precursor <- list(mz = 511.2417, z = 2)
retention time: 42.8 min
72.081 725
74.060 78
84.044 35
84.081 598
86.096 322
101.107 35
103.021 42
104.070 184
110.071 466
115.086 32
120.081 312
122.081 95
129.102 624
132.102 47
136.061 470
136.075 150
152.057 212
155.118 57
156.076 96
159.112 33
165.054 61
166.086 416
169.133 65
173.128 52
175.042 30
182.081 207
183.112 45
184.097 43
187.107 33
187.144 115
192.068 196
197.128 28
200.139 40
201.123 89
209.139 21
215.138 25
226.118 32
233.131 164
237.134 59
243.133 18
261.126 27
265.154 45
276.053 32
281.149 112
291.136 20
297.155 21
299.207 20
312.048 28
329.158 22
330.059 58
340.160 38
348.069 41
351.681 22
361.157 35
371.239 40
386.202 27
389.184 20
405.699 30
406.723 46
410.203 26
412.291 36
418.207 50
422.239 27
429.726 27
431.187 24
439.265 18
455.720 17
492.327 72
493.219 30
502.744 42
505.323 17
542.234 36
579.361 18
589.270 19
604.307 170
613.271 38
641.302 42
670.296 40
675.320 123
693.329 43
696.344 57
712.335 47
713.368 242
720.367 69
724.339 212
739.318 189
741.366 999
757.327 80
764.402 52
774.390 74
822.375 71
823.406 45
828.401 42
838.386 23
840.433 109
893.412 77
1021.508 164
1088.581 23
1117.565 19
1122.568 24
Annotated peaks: V immonium = 72.081; Q-NH3 immonium = 84.044; L/I immonium = 86.096; H immonium = 110.071; F immonium = 120.081; y1 = 166.086; b2-CH4SO = 197.128; a2 = 233.131; b2 = 261.126; y2 = 265.154; b3 = 389.184; b6 = 670.296; b7-CH4SO = 693.329; b7-H2O = 739.318; b7 = 757.327; b8-H2O = 838.386
Sequence: M(+15.99)LQGHSSVF
Est. probability: 0.95
Modified residues: oxidation on M1; Precursor error: -1.0 ppm; From protein: Zinc transporter ZIP11 (SLC39A11, Q8N1S5); Protein positions: 1-9; Organism: Homo sapiens

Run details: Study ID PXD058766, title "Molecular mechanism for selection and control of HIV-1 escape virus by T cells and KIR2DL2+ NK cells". Species in the dataset: Homo sapiens and Human immunodeficiency virus 1. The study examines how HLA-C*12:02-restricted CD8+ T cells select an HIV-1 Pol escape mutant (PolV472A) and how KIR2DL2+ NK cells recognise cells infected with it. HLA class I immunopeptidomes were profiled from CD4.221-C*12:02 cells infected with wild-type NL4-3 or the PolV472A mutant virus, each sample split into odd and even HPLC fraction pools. Conditions of this sample: strain: CD4.221-C*12:02; material: B lymphoblastoid cells; treatment: HIV-1 NL4-3 infection; genotype: virus wild type; time: 3 days post infection; extract: HLA class I peptides (W6/32 immunoprecipitation); fraction: even fraction pool. These are peptides measured without any protease digest. Data acquired on Q Exactive HF.